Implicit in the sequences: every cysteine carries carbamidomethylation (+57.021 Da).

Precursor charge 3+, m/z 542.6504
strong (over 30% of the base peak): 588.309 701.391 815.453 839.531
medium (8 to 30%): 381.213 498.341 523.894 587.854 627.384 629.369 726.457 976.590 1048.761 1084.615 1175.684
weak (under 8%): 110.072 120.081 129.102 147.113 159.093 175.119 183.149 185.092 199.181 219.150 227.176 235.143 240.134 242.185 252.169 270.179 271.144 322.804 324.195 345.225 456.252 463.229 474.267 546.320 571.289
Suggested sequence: SPGPLPTHLVEPLIR
How sure: confident
PTMs: none
Precursor mass error: -0.4 ppm
Bonds covered: 8 of 14
Explained peaks:
m/z 839.531: y7
m/z 726.457: y6
m/z 587.854: y10++
m/z 976.590: y8
m/z 498.341: y4
m/z 627.384: y5
m/z 175.119: y1
m/z 110.072: Imm-H
m/z 185.092: b2

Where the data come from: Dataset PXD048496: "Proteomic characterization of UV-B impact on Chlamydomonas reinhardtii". In terms of species, the sample is from Chlamydomonas reinhardtii. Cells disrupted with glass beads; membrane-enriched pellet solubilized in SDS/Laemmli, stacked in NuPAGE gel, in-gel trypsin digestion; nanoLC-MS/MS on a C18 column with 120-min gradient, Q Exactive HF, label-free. Sample details: material: cells, membrane-enriched pellet; treatment: UV-B; time: 16 h; medium: High Salt Medium. Cleaved with trypsin. MS used: Q Exactive HF.